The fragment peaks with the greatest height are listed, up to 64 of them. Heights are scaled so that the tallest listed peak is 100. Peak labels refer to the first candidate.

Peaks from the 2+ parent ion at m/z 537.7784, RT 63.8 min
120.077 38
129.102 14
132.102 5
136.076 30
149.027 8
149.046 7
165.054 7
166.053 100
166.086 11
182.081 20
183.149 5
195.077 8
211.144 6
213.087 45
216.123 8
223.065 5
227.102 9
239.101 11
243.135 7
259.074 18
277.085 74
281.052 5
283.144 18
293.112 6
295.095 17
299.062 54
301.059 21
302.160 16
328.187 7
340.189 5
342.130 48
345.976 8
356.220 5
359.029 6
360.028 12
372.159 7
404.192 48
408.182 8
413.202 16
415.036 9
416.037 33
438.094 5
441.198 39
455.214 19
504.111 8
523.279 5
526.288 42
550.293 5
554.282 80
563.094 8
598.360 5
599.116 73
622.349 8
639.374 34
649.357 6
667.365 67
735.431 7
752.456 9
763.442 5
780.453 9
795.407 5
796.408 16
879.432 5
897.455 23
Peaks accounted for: [(166.053, "y1"), (183.149, "a2"), (211.144, "b2"), (277.085, "y2-H2O"), (295.095, "y2"), (328.187, "internal DVL"), (340.189, "b3"), (342.130, "internal PED"), (356.220, "internal LLE"), (408.182, "y3"), (441.198, "internal PEDV"), (455.214, "b4"), (526.288, "a5"), (554.282, "b5"), (639.374, "a6"), (649.357, "b6-H2O"), (667.365, "b6"), (752.456, "a7"), (780.453, "b7"), (897.455, "y8-CH4SO")]
Potential peptides:
- LPEDVLLEM[+15.9949]: very high, 99%
Precursor mass error: +10.0 ppm | Backbone bonds with an ion: 7 of 8 | Protein: Unconventional myosin-XIX (MYO19, Q96H55)

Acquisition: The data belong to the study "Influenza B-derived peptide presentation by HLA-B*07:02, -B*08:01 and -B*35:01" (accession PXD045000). The biological source of the sample is Homo sapiens. Sample conditions: strain: C1R.B*35:01; material: B-lymphoblastoid cells; genotype: transfected with HLA-B*35:01; treatment: uninfected; extract: HLA class I peptides immunopurified with W6/32 antibody; fraction: pool 5. No protease was used to prepare these peptides. Instrument used: Q Exactive.